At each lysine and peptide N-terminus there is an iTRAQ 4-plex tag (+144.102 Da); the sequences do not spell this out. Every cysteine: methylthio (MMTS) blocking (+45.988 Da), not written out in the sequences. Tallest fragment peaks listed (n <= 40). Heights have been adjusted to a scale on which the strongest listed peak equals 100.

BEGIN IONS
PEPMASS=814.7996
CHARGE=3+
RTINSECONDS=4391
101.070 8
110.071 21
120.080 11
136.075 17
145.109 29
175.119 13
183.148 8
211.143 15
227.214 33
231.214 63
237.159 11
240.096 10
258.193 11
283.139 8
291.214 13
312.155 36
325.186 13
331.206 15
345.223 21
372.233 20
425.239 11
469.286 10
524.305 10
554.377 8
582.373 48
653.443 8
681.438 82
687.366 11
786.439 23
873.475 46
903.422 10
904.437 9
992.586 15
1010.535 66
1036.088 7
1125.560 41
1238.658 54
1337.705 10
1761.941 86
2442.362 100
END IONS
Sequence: INPLVPVDLVIDHSVQVDVAR (prob. 99%)
Formula: C107[13C]3H184N29[15N]O32; Calculated mass: 2441.3764 Da; Mass error: +0.2 ppm; Explained intensity: 80%; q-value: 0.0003; Residues the ladder does not order: P6-D8, V15-D18, V19-A20
Ion assignments:
  101.070 Imm-Q
  110.071 Imm-H
  145.109 intact tag
  175.119 y1
  183.148 internal-PL-CO
  211.143 internal-PL
  258.193 b1
  312.155 internal-PVD
  325.186 internal-NPL
  345.223 y3
  372.233 b2
  425.239 internal-PVDL
  469.286 b3
  524.305 internal-PVDLV
  554.377 a4
  582.373 b4
  653.443 a5
  681.438 b5
  786.439 y7
  873.475 y8
  992.586 b8
  1010.535 y9
  1036.088 y19^2
  1125.560 y10
  1238.658 y11
  1337.705 y12
  1761.941 y16
  2442.362 prec

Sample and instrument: The study's record names Triticum aestivum and Triticum turgidum subsp. durum. Sample conditions: material: wholemeal flour (grain); extract: total extractable protein (50% 1-propanol, Tris-HCl, DTT), tryptic peptides; itraq mix: control cultivar (114, 116) and ATI-silenced line (115, 117). Protein digestion was performed with trypsin. The mass spectrometer used for acquisition was Q Exactive HF.